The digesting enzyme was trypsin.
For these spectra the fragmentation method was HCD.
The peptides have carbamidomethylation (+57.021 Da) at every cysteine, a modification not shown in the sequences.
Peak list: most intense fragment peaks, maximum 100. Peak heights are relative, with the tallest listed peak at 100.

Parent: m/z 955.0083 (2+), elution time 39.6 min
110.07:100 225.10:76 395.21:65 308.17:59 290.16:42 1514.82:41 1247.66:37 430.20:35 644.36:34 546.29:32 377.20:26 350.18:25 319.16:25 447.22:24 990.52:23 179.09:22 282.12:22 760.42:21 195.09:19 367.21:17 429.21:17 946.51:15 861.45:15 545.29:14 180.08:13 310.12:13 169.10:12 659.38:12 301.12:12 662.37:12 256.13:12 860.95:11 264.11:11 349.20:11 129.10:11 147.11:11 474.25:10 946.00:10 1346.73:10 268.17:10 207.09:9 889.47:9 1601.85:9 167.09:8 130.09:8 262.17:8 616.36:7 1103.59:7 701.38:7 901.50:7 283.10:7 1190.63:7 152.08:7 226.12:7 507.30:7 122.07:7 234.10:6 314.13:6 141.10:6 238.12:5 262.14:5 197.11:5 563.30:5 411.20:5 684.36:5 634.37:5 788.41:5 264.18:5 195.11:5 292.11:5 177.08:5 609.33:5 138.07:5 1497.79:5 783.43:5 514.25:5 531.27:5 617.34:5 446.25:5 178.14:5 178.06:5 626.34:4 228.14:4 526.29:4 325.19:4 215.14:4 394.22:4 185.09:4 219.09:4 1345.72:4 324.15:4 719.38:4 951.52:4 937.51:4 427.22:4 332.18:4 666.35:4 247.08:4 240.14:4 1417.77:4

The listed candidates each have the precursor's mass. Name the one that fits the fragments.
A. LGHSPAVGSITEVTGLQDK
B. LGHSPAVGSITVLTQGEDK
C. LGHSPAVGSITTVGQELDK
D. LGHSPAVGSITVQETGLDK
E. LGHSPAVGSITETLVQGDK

LGHSPAVGSITETLVQGDK, choice E.

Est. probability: 0.99
Annotation:
y1	147.11
y2	262.14
y3	319.16
y4	447.22
y5	546.29
y6	659.38
y7	760.42
y8	889.47
y9	990.52
y10	1103.59
y11	1190.63
y12	1247.66
y13	1346.73
y14	1417.77
y15	1514.82
y16	1601.85
b3	308.17
b4	395.21
b6	563.30
b7	662.37
y1-H2O	129.10
y1-NH3	130.09
y4-H2O	429.21
y4-NH3	430.20
y15-NH3	1497.79
y17-H2O^2	860.95
y17-NH3^2	861.45
b3-H2O	290.16
b4-H2O	377.20
b5-H2O	474.25
b6-H2O	545.29
b7-H2O	644.36
b8-H2O	701.38
b9-H2O	788.41
b10-H2O	901.50
b14-H2O	1345.72
a4	367.21
a7	634.37
precursor-H2O^2	946.00
internal-PA-CO	141.10
internal-GH-CO	167.09
internal-PA	169.10
internal-SP	185.09
internal-GH	195.09
internal-HS-CO	197.11
internal-HS-H2O	207.09
internal-IT	215.14
internal-HS	225.10
internal-VQ	228.14
internal-SPA-H2O	238.12
internal-SPA	256.13
internal-GHS-H2O	264.11
internal-PAV	268.17
internal-GHS	282.12
internal-QGD	301.12
internal-PAVG	325.19
immonium H	110.07
precursor-H2O^2 M+1	946.51